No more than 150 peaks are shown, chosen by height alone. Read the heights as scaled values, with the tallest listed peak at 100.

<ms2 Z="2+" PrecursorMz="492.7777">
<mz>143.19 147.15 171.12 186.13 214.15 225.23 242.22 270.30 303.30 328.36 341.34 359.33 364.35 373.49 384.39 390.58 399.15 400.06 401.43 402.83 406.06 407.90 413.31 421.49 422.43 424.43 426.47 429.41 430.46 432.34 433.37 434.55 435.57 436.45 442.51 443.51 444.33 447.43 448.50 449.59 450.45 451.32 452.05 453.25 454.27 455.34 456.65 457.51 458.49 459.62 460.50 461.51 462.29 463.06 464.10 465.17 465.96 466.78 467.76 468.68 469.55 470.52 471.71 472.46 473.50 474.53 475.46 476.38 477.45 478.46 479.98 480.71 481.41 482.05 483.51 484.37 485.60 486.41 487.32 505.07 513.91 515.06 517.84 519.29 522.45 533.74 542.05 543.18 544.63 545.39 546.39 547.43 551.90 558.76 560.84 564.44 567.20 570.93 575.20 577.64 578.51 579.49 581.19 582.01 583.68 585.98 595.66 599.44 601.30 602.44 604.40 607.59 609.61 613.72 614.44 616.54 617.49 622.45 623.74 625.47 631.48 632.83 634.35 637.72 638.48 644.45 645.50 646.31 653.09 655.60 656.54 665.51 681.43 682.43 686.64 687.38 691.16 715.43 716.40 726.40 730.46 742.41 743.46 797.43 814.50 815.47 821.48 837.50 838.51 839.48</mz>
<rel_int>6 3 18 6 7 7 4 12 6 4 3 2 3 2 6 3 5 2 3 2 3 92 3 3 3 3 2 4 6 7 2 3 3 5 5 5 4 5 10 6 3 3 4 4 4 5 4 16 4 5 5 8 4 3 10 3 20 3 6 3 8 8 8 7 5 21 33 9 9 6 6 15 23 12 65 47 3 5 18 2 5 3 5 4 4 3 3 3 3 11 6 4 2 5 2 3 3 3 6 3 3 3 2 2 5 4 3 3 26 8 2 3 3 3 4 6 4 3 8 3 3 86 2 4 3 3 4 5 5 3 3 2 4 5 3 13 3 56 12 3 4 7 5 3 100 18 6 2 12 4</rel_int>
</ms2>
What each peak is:
ion	m/z
y1 +K	147.15
y3 +GV	303.30
y5 +PS	487.32
y6 +N	601.30
y7 +N	715.43
y8 +V	814.50
y8 2+	407.90
y9 2+ +V	457.51
b2 +AV	171.12
b3 +V	270.30
b7	682.43
b9 +GV	838.51
y9-H2O 2+	448.50
b9-NH3	821.48
a2	143.19
a3	242.22
prec-H2O 2+	483.51
y6 M+1	602.44
y7 M+1	716.40
y8 M+1	815.47
b9 M+1	839.48
Leading candidate: AVVNNPSGVK
Confidence in the match: 0.99
Calculated mass: 983.5400 Da
Precursor error: +0.9 ppm
Matched intensity: 39%
Order not fixed by the main ion series: P6-S7, G8-V9

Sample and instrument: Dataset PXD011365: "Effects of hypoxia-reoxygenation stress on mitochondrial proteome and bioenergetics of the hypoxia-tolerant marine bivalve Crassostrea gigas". The sample originates from Magallana gigas. Conditions of this sample: material: gill mitochondria; extract: phosphoprotein-enriched mitochondrial proteins. Proteins were cut into peptides with trypsin. The fragment scans are low resolution (about ±0.5 m/z).